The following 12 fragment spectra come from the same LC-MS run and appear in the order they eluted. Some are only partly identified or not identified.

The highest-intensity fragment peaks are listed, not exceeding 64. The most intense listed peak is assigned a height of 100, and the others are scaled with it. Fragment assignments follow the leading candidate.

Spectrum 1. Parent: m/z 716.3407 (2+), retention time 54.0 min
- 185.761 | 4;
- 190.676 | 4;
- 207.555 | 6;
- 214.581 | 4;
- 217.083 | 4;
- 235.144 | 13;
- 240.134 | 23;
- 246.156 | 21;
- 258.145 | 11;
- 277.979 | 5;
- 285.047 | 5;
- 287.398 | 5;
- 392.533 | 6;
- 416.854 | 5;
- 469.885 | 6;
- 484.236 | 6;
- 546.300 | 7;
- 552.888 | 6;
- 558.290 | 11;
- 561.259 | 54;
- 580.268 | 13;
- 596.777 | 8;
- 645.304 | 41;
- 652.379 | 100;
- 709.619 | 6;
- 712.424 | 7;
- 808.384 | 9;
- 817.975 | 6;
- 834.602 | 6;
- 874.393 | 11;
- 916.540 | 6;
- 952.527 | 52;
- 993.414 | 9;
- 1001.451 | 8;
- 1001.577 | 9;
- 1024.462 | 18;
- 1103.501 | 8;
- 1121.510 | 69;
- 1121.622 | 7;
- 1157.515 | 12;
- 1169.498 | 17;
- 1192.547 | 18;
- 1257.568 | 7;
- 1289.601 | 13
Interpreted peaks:
  558.290 y5
  808.384 y7
  1024.462 y9
  1121.510 y10
  561.259 y10++
  1192.547 y11
  596.777 y11++
  1289.601 y12
  645.304 y12++
  240.134 b3
  874.393 b9
  1157.515 b12
  258.145 y2-NH3
  1103.501 y10-H2O
  217.083 internal-TD
Best match: AAPAPTDVEPGEQK plus a sodium ion in place of a proton (+21.982 Da), site not determined
Confidence: 90%

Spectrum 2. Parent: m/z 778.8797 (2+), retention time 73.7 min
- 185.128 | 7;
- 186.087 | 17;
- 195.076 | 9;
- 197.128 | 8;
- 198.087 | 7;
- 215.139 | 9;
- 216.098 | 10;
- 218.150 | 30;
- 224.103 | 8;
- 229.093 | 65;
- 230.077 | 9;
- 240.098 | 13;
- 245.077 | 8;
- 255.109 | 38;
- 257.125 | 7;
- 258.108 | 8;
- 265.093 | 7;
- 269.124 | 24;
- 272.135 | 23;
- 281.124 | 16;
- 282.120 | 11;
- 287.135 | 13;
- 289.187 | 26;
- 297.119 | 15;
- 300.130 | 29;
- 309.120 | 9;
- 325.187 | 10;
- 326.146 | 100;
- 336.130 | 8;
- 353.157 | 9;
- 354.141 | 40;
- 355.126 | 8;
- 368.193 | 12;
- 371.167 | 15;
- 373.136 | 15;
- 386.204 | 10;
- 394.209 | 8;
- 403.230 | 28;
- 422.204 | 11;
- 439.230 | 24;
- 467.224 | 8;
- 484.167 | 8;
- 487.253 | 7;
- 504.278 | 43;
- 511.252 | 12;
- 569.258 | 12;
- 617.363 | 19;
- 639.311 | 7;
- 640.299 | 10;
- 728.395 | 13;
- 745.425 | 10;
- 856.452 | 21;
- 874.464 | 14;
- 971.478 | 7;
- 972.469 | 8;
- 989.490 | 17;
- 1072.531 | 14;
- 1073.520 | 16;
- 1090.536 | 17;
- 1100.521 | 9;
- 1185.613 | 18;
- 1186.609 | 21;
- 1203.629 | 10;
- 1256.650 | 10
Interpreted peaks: no ion series assigned
Best match: unidentified

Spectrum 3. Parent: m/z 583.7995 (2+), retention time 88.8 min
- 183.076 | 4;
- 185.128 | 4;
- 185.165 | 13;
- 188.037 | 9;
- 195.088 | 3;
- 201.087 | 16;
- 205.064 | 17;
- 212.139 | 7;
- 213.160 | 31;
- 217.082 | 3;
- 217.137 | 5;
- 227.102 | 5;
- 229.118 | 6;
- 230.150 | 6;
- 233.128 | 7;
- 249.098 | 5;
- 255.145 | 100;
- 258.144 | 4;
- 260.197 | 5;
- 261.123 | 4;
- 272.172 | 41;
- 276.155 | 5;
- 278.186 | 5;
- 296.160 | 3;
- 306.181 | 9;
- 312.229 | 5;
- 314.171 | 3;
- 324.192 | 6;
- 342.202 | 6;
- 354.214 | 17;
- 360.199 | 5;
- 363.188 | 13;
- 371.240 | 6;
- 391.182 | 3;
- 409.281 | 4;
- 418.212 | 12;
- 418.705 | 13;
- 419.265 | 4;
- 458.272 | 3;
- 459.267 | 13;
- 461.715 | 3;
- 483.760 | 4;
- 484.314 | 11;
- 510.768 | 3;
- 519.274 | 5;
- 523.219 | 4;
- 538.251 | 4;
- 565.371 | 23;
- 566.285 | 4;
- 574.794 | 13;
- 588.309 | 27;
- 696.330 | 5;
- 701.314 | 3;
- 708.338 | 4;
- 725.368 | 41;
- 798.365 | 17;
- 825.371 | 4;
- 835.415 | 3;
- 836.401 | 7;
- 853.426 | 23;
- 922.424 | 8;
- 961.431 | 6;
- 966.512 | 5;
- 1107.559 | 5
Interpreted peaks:
  360.199 y3
  459.267 y4
  588.309 y5
  725.368 y6
  363.188 y6++
  853.426 y7
  966.512 y8
  483.760 y8++
  519.274 y9++
  201.087 b2
  314.171 b3
  835.415 y7-H2O
  836.401 y7-NH3
  418.212 y7-H2O++
  418.705 y7-NH3++
  510.768 y9-NH3++
  183.076 b2-H2O
  296.160 b3-H2O
  574.794 precursor-H2O++
Best match: EAIQHEVNAR
Confidence: 99%

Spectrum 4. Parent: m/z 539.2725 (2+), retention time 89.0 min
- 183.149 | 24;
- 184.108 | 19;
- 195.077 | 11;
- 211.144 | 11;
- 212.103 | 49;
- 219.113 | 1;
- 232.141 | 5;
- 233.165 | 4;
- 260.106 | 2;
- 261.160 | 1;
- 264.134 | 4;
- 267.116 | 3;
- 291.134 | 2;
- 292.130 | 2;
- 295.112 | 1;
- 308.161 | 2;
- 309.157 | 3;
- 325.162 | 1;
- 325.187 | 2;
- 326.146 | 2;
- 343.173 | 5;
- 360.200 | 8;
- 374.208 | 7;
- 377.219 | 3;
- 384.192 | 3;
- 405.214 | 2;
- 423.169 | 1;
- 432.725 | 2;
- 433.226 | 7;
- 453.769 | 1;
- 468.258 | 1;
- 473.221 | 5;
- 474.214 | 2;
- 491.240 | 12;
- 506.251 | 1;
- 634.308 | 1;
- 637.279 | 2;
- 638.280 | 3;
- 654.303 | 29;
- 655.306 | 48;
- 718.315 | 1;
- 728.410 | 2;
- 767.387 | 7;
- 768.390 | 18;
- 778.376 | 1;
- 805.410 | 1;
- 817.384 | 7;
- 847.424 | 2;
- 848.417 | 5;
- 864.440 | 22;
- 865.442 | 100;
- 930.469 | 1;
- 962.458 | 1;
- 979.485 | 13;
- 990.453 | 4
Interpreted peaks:
  718.315 y6
  817.384 y7
  930.469 y8
  261.160 b2
  728.410 b6
  233.165 a2
Best match: FIVRPDYE(-18.01)G
Confidence: 35%
Other candidates: anything else (confidence 65%)

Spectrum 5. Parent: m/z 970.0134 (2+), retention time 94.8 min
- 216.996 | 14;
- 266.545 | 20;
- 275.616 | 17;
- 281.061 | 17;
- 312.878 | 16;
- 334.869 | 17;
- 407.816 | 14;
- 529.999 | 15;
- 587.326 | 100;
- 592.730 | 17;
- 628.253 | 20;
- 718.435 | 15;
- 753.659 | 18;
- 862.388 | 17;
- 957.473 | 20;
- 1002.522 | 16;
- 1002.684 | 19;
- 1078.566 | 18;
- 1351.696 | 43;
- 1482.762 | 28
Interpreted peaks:
  587.326 y5
  957.473 y9
  1482.762 y15
  1351.696 b14
Best match: AIRDAGLGLNPSADGQNIR with an M+1 precursor
Confidence: 60%
Other candidates: anything else (confidence 40%)

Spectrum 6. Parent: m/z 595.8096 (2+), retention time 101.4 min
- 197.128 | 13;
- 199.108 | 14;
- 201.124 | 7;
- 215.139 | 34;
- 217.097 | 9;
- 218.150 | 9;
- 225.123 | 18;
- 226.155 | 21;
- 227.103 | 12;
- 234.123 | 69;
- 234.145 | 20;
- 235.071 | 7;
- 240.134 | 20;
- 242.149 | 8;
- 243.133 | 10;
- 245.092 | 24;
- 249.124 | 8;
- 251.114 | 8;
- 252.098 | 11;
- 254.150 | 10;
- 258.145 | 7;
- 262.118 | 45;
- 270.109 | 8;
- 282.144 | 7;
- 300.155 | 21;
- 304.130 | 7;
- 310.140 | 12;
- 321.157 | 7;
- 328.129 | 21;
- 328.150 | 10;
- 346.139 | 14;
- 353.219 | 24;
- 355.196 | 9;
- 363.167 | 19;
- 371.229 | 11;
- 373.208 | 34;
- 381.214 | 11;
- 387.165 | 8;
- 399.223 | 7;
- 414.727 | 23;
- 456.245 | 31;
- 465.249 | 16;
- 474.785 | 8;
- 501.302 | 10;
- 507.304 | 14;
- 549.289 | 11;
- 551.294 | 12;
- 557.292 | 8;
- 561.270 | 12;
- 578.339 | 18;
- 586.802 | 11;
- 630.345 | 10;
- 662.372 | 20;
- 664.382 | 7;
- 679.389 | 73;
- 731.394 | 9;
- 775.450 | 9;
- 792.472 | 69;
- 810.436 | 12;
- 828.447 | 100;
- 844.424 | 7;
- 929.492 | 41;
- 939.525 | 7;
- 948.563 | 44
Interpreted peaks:
  373.208 y3
  501.302 y4
  630.345 y5
  731.394 y6
  828.447 y7
  414.727 y7++
  929.492 y8
  465.249 y8++
  262.118 b2
  363.167 b3
  561.270 b5
  258.145 y2-H2O
  355.196 y3-H2O
  810.436 y7-H2O
  456.245 y8-H2O++
  245.092 b2-NH3
  346.139 b3-NH3
  234.123 a2
  586.802 precursor-H2O++
  199.108 internal-TP
  226.155 internal-KP
  227.103 internal-PE
  249.124 internal-FT
  282.144 internal-TPT-H2O
  300.155 internal-TPT
  310.140 internal-PTE-H2O
  328.150 internal-PTE
Best match: NFTPTEKPEK
Confidence: 90%

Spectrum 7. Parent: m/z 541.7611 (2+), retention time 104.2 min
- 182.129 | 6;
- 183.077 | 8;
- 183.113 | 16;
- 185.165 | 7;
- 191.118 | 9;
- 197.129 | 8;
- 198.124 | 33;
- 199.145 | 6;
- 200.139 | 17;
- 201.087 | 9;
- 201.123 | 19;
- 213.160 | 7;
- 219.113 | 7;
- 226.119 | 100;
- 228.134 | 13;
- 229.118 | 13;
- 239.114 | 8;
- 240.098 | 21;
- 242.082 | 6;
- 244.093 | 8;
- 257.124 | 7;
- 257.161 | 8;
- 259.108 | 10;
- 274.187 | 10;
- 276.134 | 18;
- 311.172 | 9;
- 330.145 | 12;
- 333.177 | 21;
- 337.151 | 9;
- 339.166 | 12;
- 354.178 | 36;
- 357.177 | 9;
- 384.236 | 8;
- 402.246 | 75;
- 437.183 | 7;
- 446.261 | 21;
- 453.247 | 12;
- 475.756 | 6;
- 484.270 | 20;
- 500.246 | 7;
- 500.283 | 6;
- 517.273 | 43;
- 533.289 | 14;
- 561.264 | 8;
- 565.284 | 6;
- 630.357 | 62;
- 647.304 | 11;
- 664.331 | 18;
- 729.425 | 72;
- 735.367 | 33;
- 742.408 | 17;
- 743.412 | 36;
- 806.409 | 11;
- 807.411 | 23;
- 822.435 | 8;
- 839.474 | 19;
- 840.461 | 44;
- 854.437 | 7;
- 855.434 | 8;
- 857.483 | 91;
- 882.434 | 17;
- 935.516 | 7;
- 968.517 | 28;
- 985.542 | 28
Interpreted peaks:
  333.177 y3
  446.261 y4
  664.331 y5
  735.367 y6
  882.434 y7
  201.087 b2
  647.304 y5-NH3
  183.077 b2-H2O
  330.145 b3-H2O
Best match: EAFAW(+31.99)LGEK
Confidence: 40%
Other candidates: anything else (confidence 60%)

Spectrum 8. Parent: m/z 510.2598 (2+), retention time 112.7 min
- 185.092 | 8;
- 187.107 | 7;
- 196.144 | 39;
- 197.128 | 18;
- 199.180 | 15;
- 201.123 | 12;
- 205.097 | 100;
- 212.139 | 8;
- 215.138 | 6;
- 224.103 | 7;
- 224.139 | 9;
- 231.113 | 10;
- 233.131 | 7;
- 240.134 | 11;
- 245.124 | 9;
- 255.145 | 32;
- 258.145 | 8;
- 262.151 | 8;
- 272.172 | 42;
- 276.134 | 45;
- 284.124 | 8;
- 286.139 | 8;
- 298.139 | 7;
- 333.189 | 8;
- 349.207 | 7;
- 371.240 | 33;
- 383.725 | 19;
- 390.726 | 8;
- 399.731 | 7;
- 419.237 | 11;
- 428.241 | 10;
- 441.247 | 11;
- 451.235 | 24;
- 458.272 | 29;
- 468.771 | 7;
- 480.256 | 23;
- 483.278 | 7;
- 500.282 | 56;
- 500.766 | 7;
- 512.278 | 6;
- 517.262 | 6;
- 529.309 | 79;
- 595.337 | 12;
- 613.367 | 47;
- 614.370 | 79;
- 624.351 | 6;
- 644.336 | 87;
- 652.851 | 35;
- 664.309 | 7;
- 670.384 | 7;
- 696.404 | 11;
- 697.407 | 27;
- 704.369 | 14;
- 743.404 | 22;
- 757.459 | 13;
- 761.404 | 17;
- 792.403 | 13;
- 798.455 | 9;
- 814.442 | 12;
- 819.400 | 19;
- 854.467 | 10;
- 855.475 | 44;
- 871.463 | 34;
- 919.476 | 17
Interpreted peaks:
  262.151 y2
  333.189 y3
  480.256 y4
  704.369 y6
  819.400 y7
  201.123 b2
  245.124 y2-NH3
  298.139 b3-H2O
Best match: SLDE(-18.01)LFASR
Confidence: 20%
Other candidates: SLD(-18.01)ELFASR (confidence 15%); anything else (confidence 65%)
Positional isomers that this scan does not fully resolve.

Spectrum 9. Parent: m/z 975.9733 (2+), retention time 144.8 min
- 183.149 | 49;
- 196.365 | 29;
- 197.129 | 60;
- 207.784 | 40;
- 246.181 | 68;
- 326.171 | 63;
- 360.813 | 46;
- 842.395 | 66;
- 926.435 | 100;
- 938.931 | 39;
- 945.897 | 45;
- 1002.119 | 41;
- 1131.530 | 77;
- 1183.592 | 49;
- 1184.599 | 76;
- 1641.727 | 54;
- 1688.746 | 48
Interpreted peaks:
  246.181 y2
  842.395 y7
  1183.592 y10
  1641.727 y14
  926.435 y16++
  197.129 b2
  1688.746 b15-NH3
  326.171 internal-PLD
Best match: VPLDNNDLIDTWEGTVK with a sodium ion in place of a proton (+21.982 Da); the site is not settled
Confidence: 40%
Other candidates: anything else (confidence 60%)

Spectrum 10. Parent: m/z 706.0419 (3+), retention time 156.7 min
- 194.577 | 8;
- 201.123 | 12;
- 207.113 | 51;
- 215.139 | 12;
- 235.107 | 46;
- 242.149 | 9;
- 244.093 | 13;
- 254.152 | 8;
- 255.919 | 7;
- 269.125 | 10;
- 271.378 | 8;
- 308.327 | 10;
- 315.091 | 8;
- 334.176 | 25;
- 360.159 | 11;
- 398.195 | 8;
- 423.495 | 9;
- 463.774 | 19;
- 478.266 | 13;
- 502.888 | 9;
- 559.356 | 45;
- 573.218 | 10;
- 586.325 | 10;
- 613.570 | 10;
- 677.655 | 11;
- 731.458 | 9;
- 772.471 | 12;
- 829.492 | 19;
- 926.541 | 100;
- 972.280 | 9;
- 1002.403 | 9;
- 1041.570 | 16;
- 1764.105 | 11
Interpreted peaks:
  559.356 y5
  772.471 y7
  829.492 y8
  926.541 y9
  463.774 y9++
  1041.570 y10
  235.107 b2
  334.176 b3
  207.113 a2
  215.139 internal-TI
  244.093 internal-QD
  269.125 internal-PGN
Best match: SFVVALDDVQDPGNVGTIIR with an M+1 precursor
Confidence: 90%

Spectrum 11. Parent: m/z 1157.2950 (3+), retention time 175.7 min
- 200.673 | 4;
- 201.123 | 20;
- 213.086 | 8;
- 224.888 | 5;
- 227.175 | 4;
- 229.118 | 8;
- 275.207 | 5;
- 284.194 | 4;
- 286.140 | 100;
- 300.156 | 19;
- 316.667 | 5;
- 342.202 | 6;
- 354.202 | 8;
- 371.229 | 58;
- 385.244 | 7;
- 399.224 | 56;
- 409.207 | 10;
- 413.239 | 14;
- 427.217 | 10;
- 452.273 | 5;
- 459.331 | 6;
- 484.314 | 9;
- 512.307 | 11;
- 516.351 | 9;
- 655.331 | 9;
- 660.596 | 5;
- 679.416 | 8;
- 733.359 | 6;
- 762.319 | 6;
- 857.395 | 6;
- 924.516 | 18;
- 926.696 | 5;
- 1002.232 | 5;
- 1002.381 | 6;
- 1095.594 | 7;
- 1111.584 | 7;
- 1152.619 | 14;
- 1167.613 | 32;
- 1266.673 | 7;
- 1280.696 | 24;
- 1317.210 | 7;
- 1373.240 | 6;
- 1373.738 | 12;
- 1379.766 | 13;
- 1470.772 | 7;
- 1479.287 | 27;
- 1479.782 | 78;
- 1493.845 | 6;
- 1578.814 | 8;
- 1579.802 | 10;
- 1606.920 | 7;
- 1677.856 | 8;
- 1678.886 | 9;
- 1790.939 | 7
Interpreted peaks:
  275.207 y2
  459.331 y4
  516.351 y5
  679.416 y6
  924.516 y9
  1167.613 y11
  1280.696 y12
  1379.766 y13
  1152.619 y22++
  1266.673 y24++
  1317.210 y25++
  1373.738 y26++
  1479.782 y28++
  286.140 b3
  399.224 b4
  512.307 b5
  1095.594 b21++
  1470.772 y28-H2O++
  371.229 a4
  484.314 a5
  201.123 internal-DI-CO
  213.086 internal-PD
  227.175 internal-II
  229.118 internal-DI
  300.156 internal-ADI
  342.202 internal-DII
  413.239 internal-ADII
  427.217 internal-PDLT
  655.331 internal-PDLTID
Best match: VADIIPDLTIDN(+0.98)GPEKGDLLVLGWGSTYGAIKK
Confidence: 85%
Other candidates: anything else (confidence 15%)

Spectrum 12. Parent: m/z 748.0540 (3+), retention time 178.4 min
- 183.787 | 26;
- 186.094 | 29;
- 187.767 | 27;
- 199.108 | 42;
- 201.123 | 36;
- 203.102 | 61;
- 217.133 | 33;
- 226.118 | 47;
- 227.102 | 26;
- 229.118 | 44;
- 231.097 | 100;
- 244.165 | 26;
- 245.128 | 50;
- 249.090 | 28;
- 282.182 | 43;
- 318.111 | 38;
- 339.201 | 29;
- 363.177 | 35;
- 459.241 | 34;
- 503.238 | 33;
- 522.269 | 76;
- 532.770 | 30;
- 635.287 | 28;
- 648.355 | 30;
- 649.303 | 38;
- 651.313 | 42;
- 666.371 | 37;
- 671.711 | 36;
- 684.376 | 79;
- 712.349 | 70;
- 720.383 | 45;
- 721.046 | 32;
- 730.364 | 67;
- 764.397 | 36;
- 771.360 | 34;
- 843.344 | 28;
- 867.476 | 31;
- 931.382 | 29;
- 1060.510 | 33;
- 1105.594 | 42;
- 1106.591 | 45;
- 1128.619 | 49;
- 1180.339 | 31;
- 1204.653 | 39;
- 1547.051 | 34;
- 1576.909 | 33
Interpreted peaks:
  522.269 y4
  651.313 y5
  764.397 y6
  1105.594 y9
  1204.653 y10
  231.097 b2
  245.128 y2-NH3
  203.102 a2
  1106.591 y9 isotope
Best match: TEMFETGIKVIDLLEPYSR with an M+1 precursor
Confidence: 90%

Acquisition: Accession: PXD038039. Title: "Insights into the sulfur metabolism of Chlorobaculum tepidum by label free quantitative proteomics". The sample analysed here came from Chlorobaculum tepidum TLS. Label-free proteomics of the green sulfur bacterium Chlorobaculum tepidum at different metabolic states: sulfur production (10 h), start (20 h) and end (40 h) of sulfur consumption after incubation. Whole cell lysates and purified extracellular sulfur globules were analysed. Digestion enzyme: trypsin. Frag. method: HCD.